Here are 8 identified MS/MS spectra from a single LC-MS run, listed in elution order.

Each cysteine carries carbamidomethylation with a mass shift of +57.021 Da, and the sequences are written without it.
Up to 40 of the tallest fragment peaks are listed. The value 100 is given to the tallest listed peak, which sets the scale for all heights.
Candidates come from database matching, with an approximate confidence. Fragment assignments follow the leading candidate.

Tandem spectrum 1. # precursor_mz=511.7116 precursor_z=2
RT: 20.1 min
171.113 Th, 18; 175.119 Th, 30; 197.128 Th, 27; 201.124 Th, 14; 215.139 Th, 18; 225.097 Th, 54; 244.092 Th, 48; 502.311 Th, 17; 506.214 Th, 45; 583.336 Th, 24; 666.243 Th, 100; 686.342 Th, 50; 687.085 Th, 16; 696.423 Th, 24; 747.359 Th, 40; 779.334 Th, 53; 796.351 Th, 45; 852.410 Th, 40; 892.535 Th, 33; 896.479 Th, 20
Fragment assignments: [(175.119, "y1 +R"), (506.214, "y4 +NCG"), (666.243, "y5 +C"), (779.334, "y6 +L"), (244.092, "b3 +GGE")]
Best candidate: GGELCNCGR 0.98
Chemical formula: C37H63N15O15S2
Explained intensity: 39%
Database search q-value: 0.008
Protein: Transcriptional regulator (NagC/XylR family) (xylR, O67468)
Residues: 153-161
Taxon: Aquifex aeolicus
Order not shown by the fragments: G1-E3, N6-G8

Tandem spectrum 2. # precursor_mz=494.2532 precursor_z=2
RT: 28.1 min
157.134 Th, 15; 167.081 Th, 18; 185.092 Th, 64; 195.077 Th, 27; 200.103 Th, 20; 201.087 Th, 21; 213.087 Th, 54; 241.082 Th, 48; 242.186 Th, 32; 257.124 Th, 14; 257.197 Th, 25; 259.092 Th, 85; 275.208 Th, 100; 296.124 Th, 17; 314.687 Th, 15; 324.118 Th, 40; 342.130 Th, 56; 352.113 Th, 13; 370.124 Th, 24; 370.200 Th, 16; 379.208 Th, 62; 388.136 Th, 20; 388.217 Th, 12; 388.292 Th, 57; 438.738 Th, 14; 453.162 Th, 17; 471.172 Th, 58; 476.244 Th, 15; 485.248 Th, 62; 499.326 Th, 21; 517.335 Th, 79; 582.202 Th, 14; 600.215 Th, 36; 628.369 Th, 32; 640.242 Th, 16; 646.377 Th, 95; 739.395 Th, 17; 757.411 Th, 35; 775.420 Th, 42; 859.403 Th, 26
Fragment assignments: [(275.208, "y2 +KK"), (388.292, "y3 +I"), (517.335, "y4 +E"), (646.377, "y5 +E"), (775.420, "y6 +E"), (388.217, "y6(2+)"), (438.738, "y7(2+) +T"), (213.087, "b2 +(-17.03)-QT"), (342.130, "b3 +E"), (471.172, "b4 +E"), (600.215, "b5 +E"), (257.197, "y2-18"), (499.326, "y4-18"), (628.369, "y5-18"), (314.687, "y5-18(2+)"), (757.411, "y6-18"), (379.208, "y6-18(2+)"), (195.077, "b2-18"), (324.118, "b3-18"), (453.162, "b4-18"), (582.202, "b5-18"), (185.092, "a2"), (485.248, "precursor-18(2+)"), (241.082, "EE-18 internal"), (242.186, "IK internal"), (259.092, "EE internal"), (370.124, "EEE-18 internal"), (388.136, "EEE internal")]
Best candidate: (-17.03)-QTEEEIKK 0.99
Chemical formula: C42H70N10O17
Explained intensity: 86%
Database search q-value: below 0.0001
Protein: ATP synthase subunit b (atpF, O67525)
Residues: 101-108
Taxon: Aquifex aeolicus
Order not shown by the fragments: none

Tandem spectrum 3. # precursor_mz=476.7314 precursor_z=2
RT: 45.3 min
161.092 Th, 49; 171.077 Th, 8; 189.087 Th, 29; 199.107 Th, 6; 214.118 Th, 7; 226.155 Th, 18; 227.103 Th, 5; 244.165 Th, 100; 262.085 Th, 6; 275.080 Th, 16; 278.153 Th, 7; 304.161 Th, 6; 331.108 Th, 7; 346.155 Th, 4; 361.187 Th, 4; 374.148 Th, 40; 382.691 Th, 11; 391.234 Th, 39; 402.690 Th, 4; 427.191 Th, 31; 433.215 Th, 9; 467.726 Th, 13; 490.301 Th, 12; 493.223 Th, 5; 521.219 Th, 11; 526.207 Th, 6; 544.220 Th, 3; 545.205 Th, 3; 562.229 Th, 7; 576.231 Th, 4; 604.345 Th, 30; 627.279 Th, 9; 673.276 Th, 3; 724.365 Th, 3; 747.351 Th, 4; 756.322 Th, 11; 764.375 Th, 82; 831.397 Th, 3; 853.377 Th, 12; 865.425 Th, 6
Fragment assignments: [(244.165, "y2 +PK"), (391.234, "y3 +F"), (490.301, "y4 +V"), (604.345, "y5 +N"), (764.375, "y6 +C"), (382.691, "y6(2+)"), (865.425, "y7 +T"), (433.215, "y7(2+)"), (189.087, "b2 +ST"), (562.229, "b5 +CNV"), (226.155, "y2-18"), (747.351, "y6-17"), (171.077, "b2-18"), (331.108, "b3-18"), (544.220, "b5-18"), (545.205, "b5-17"), (161.092, "a2"), (467.726, "precursor-18(2+)"), (214.118, "NV internal"), (262.085, "TC internal"), (275.080, "CN internal"), (361.187, "NVF internal"), (374.148, "CNV internal"), (521.219, "CNVF internal")]
Best candidate: STCNVFPK 0.99
Chemical formula: C41H65N11O13S
Explained intensity: 81%
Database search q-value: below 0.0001
Protein: Uncharacterized protein aq_1259 (aq_1259, O67300)
Residues: 336-343
Taxon: Aquifex aeolicus
Order not shown by the fragments: P7-K8

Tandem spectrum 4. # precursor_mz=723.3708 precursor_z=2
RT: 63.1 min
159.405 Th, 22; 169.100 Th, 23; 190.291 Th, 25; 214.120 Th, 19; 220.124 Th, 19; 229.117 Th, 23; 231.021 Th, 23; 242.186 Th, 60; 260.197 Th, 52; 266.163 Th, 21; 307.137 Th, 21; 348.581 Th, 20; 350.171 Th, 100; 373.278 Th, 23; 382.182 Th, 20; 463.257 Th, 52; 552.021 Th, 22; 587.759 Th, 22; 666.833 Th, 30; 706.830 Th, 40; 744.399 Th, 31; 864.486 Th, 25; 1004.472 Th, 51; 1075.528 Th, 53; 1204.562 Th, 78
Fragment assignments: [(1004.472, "y8"), (1075.528, "y9 +A"), (1204.562, "y10 +E"), (666.833, "y11(2+) +K"), (242.186, "b2 +LK")]
Best candidate: LKEALEEEDLEK 0.90
Chemical formula: C62H104N14O25
Explained intensity: 31%
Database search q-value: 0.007
Protein: Aspartate--tRNA(Asp/Asn) ligase (aspS, O67589)
Residues: 468-479
Taxon: Aquifex aeolicus
Order not shown by the fragments: L5-K12

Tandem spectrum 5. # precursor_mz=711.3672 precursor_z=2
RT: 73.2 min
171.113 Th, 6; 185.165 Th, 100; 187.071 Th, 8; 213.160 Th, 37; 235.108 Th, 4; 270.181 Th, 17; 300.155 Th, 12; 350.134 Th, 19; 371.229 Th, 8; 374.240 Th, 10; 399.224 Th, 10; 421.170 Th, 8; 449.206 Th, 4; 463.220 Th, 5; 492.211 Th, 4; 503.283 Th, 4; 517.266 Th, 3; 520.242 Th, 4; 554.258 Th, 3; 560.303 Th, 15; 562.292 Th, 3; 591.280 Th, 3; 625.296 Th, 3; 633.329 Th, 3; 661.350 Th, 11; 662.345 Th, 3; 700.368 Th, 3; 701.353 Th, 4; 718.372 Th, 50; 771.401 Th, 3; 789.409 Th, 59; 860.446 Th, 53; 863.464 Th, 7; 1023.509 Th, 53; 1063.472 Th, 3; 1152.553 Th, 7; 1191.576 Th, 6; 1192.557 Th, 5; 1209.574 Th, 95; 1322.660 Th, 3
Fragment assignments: [(374.240, "y3 +NLK"), (503.283, "y4 +E"), (560.303, "y5 +G"), (661.350, "y6 +T"), (718.372, "y7 +G"), (789.409, "y8 +A"), (860.446, "y9 +A"), (1023.509, "y10 +Y"), (1152.553, "y11 +E"), (1209.574, "y12 +G"), (1322.660, "y13 +I"), (213.160, "b2 +VI"), (270.181, "b3 +G"), (399.224, "b4 +E"), (562.292, "b5 +Y"), (633.329, "b6 +A"), (700.368, "y7-18"), (701.353, "y7-17"), (771.401, "y8-18"), (1192.557, "y12-17"), (185.165, "a2"), (371.229, "a4"), (171.113, "IG internal"), (187.071, "GE internal"), (235.108, "YA internal"), (300.155, "IGE internal"), (350.134, "GEY internal"), (421.170, "GEYA internal"), (463.220, "IGEY internal")]
Best candidate: VIGEYAAGTGENLK 0.99
Chemical formula: C62H100N16O22
Explained intensity: 93%
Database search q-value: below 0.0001
Protein: Molybdopterin molybdenumtransferase (moeA1, O66448)
Residues: 73-86
Taxon: Aquifex aeolicus
Order not shown by the fragments: N12-K14

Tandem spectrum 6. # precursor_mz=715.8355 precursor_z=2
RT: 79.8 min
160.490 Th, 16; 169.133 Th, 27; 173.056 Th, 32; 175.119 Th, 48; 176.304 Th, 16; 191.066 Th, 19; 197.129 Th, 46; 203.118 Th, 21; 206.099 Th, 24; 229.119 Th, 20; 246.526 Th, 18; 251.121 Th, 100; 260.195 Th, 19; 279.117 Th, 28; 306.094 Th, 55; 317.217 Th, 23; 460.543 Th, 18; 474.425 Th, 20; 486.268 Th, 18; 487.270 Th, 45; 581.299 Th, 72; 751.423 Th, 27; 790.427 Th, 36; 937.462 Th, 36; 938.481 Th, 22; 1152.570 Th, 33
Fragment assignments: [(790.427, "y7"), (937.462, "y8 +M(+15.99)"), (1152.570, "y10 +SQ"), (279.117, "b2 +MF"), (251.121, "a2")]
Best candidate: MFSQM(+15.99)TQETLAK 0.90
Chemical formula: C60H99N15O21S2
Explained intensity: 28%
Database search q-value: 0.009
Protein: Rhodanese domain-containing protein (aq_1599, O67534)
Residues: 35-46
Taxon: Aquifex aeolicus
Order not shown by the fragments: M1-F2, S3-Q4, T6-K12

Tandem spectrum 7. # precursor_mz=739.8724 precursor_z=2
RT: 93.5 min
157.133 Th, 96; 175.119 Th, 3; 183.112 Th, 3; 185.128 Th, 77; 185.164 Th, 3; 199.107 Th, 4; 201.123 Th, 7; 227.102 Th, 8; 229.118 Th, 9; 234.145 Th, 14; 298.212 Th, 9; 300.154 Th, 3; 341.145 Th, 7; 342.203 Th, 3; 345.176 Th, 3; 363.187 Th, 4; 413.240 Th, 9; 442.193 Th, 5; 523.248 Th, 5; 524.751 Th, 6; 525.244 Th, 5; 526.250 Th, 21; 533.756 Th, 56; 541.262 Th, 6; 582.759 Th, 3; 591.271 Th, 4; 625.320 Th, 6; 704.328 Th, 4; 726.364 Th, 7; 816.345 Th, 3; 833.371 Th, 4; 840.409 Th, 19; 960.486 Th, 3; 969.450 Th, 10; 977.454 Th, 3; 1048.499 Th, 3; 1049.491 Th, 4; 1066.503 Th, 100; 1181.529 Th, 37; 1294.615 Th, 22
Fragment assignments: [(234.145, "y2 +SK"), (363.187, "y3 +E"), (526.250, "y4 +Y"), (625.320, "y5 +V"), (726.364, "y6 +T"), (840.409, "y7 +N"), (969.450, "y8 +E"), (1066.503, "y9 +P"), (533.756, "y9(2+)"), (1181.529, "y10 +D"), (591.271, "y10(2+)"), (1294.615, "y11 +L"), (185.128, "b2 +AI"), (298.212, "b3 +L"), (413.240, "b4 +D"), (345.176, "y3-18"), (1048.499, "y9-18"), (524.751, "y9-18(2+)"), (525.244, "y9-17(2+)"), (582.759, "y10-17(2+)"), (157.133, "a2"), (183.112, "TV-18 internal"), (199.107, "PE-28 internal"), (201.123, "TV internal"), (227.102, "PE internal"), (229.118, "LD internal"), (341.145, "PEN internal"), (342.203, "ILD internal"), (442.193, "PENT internal"), (541.262, "PENTV internal"), (704.328, "PENTVY internal")]
Best candidate: AILDPENTVYESK 0.99
Chemical formula: C65H103N15O24
Explained intensity: 95%
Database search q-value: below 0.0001
Protein: Chaperone protein DnaK (dnaK, O67118)
Residues: 62-74
Taxon: Aquifex aeolicus
Order not shown by the fragments: A1-I2, S12-K13

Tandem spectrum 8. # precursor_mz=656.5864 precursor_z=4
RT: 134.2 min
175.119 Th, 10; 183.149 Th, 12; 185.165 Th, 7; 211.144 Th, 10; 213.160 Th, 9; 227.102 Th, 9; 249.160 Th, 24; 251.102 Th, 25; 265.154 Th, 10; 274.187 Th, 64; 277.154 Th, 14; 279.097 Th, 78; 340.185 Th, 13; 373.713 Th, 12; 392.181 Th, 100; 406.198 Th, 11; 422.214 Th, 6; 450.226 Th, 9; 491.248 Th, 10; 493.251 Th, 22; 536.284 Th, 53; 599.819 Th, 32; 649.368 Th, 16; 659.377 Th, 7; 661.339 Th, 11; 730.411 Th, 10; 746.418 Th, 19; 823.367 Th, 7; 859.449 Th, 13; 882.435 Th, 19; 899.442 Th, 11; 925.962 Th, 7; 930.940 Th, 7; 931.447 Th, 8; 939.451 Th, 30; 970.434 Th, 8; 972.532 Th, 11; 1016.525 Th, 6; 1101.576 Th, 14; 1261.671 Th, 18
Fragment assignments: [(175.119, "y1 +R"), (274.187, "y2 +V"), (536.284, "y4 +FD"), (649.368, "y5 +L"), (746.418, "y6 +P"), (373.713, "y6(2+)"), (277.154, "b2 +LY"), (406.198, "b3 +E"), (882.435, "b16(2+)"), (939.451, "b17(2+) +N"), (930.940, "b17-17(2+)"), (249.160, "a2"), (931.447, "b17-17(2+) iso1")]
Best candidate: LYELVGHLAAHVDTEDNPLFDVR 0.90
Chemical formula: C118H179N31O37
Explained intensity: 38%
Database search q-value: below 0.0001
Protein: ATP synthase gamma chain (atpG, O67829)
Residues: 51-73
Taxon: Aquifex aeolicus
Order not shown by the fragments: L1-Y2, L4-D16, F20-D21

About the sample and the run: Sample origin: Aquifex aeolicus. Sample details: strain: VF5; material: cells; medium: SME mineral medium with thiosulfate under H2/CO2; time: late exponential phase; extract: total protein extract (5% SDS), S-Trap digestion. The protein sample was treated with trypsin for digestion. MS2 spectra: HCD, acquired on Q Exactive.